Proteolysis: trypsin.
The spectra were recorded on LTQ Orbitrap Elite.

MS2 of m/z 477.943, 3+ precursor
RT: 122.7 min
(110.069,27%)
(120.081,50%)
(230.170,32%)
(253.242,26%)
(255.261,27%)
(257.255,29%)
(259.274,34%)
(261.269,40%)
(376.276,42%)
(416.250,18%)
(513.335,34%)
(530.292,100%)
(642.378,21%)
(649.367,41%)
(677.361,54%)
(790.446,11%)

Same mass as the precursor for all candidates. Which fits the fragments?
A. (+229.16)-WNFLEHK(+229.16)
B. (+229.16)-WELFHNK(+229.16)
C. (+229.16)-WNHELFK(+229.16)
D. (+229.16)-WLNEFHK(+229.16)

Option A, (+229.16)-WNFLEHK(+229.16).

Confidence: very strong
Peak assignments: y1 (376.276), y2 (513.335), y3 (642.378), b1 (416.250), b2 (530.292), b3 (677.361), b4 (790.446), a3 (649.367), imm. H (110.069), imm. F (120.081), tag ion (230.170)